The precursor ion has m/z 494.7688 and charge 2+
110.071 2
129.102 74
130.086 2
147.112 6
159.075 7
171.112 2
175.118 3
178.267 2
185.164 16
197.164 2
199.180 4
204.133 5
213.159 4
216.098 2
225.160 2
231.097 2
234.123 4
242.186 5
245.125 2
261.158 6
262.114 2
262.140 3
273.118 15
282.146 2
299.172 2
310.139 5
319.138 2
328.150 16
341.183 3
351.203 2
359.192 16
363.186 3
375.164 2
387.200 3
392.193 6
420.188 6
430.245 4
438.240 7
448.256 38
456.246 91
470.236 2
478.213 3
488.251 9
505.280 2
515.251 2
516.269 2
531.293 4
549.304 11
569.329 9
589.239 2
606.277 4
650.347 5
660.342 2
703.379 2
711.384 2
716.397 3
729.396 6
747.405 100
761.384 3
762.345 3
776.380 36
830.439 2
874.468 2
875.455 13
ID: IVGLQDTDK 99%
Formula: C42H73N11O16 | Theoretical neutral mass: 987.5237 Da | Precursor mass error: -0.6 ppm | Explained intensity: 29% | Bond coverage: 7 of 8 | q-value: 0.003 | Residues whose order the peaks leave open: G3-L4
Peak identities:
m/z 147.112: y_1 +K
m/z 262.140: y_2 +D
m/z 363.186: y_3 +T
m/z 478.213: y_4 +D
m/z 606.277: y_5 +Q
m/z 776.380: y_7 +GL
m/z 875.455: y_8 +V
m/z 213.159: b_2 +IV
m/z 129.102: y_1-H2O
m/z 130.086: y_1-NH3
m/z 231.097: y_4-NH3^2+
m/z 589.239: y_5-NH3
m/z 185.164: a_2
m/z 242.186: a_3

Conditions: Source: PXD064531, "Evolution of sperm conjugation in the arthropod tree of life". Sample details: organism: Lepyronia quadrangularis; material: spermatostyles (pooled from several males); extract: SDS-PAGE gel slice, in-gel tryptic digest; fraction: gel slice 4. Digestion enzyme: trypsin. Data were collected on Orbitrap Fusion Lumos.